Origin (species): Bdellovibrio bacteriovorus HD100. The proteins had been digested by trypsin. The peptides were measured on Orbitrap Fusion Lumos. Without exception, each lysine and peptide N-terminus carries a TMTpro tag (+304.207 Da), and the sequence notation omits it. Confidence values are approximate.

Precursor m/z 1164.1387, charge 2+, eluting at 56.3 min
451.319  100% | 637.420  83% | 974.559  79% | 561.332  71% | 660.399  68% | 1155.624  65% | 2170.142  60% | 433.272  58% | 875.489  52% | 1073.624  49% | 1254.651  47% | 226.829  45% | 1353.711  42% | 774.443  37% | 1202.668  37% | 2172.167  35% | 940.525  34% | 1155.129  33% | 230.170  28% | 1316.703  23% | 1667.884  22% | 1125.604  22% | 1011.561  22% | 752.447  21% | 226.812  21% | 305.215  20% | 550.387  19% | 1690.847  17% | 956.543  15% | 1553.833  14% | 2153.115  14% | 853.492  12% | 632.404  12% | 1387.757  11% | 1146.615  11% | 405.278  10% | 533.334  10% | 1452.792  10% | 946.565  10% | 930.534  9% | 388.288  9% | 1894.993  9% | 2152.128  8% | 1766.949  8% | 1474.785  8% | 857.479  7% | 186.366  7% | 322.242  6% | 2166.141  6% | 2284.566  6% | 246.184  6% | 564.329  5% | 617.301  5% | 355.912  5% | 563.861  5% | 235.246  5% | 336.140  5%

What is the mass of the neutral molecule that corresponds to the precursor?
That works out to 2326.263 Da: (m/z − 1.00728) × 2.

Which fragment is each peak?
451.319 (y1); 550.387 (y2); 637.420 (y3); 752.447 (y4); 853.492 (y5); 940.525 (y6); 1011.561 (y7); 1125.604 (y8); 1254.651 (y9); 1353.711 (y10); 1452.792 (y11); 1553.833 (y12); 1667.884 (y13); 1766.949 (y14); 1894.993 (y15); 433.272 (b1); 561.332 (b2); 660.399 (b3); 774.443 (b4); 875.489 (b5); 974.559 (b6); 1073.624 (b7); 1202.668 (b8); 1316.703 (b9); 1387.757 (b10); 1474.785 (b11); 1690.847 (b13); 857.479 (b5-H2O); 956.543 (b6-H2O); 405.278 (a1); 533.334 (a2); 632.404 (a3); 946.565 (a6); 1155.129 (prec-H2O++); 1155.624 (prec-NH3++); 305.215 (tag ion)

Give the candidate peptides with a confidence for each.
QQVNTVVENASTDSVK (confidence 0.99)

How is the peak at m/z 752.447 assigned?
m/z 752.447 is due to y4, that is, the last 4 residues (DSVK), charge 1+.